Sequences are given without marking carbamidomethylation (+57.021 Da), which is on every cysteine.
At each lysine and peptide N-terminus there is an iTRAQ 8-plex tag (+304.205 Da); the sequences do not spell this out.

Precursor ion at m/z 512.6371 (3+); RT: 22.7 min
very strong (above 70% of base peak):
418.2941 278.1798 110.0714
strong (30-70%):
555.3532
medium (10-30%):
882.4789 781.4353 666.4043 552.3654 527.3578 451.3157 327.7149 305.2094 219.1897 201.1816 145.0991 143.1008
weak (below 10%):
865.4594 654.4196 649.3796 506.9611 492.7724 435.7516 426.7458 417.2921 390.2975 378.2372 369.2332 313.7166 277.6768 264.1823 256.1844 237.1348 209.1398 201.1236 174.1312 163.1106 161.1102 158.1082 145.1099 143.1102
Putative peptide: IHVTDNTK
ID confidence: near certain, 99%
Modifications: only the fixed ones | Molecular formula: C53[13C]14H114N18[15N]2O20 | Calculated monoisotopic mass: 1534.8929 Da | Backbone bonds with an ion: 7 of 7 | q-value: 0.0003 | Source protein: CAP-Gly domain-containing protein (C7M84_013126, A0A3R7PEQ3) | Taxon: Penaeus vannamei
Ion assignments: 110.0714 [H immonium], 201.1236 [int. VT], 209.1398 [int. HV-CO], 237.1348 [int. HV], 278.1798 [b2^2], 305.2094 [whole tag], 327.7149 [b3^2], 369.2332 [b4-H2O^2], 378.2372 [b4^2], 390.2975 [a1], 418.2941 [b1], 426.7458 [b5-H2O^2], 435.7516 [b5^2], 451.3157 [y1], 492.7724 [b6^2], 506.9611 [p-NH3^3], 527.3578 [a2], 552.3654 [y2], 555.3532 [b2], 649.3796 [y3-NH3], 654.4196 [b3], 666.4043 [y3], 781.4353 [y4], 865.4594 [y5-NH3], 882.4789 [y5]

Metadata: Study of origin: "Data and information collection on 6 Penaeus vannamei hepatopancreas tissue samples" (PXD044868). Species of origin: Penaeus vannamei. Recorded for this sample: material: hepatopancreas; treatment: white spot syndrome virus infection; time: 12 h post infection. enzyme=trypsin. Instrument used: Q Exactive HF.